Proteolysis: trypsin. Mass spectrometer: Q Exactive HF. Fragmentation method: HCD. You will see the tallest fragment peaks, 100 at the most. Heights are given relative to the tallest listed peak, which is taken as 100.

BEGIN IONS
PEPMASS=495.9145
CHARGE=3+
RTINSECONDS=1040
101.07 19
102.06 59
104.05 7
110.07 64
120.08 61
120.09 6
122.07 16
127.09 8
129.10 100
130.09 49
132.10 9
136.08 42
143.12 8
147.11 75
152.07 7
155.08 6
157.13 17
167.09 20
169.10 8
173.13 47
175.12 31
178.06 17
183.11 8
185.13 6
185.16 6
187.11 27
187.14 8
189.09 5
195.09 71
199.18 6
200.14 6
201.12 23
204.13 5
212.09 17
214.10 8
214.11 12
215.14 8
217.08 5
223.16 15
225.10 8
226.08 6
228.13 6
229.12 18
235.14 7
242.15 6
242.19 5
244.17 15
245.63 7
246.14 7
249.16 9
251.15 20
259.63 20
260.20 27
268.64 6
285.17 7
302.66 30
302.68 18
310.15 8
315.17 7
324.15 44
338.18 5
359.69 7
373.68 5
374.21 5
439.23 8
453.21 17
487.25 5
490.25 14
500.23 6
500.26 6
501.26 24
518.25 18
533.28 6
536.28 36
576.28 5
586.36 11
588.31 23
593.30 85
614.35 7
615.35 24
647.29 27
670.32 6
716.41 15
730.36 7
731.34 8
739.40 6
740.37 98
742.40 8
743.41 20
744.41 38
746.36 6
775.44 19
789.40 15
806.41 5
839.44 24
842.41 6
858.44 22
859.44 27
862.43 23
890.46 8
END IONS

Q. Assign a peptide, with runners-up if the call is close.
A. GHVSHEVFGPTYR 0.99

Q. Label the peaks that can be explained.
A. 102.06 imm. E, 110.07 imm. H, 120.08 imm. F, 136.08 imm. Y, 167.09 a2, 175.12 y1, 195.09 b2, 259.63 b5++, 268.64 y4++, 324.15 b6++, 338.18 y2, 373.68 b7++, 439.23 y3, 453.21 int VSHE, 490.25 a5, 500.23 b5-H2O, 518.25 b5, 536.28 y4, 576.28 y5-NH3, 593.30 y5, 647.29 b6, 740.37 y6, 746.36 b7, 839.44 y7

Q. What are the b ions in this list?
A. b2, b5, b6 and b7.

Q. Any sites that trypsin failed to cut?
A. Missed sites: 0.

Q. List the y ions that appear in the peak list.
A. y1, y2, y3, y4, y5, y6 and y7.

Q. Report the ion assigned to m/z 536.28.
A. Assignment for m/z 536.28: y4, i.e. the last 4 residues (PTYR), charge 1+.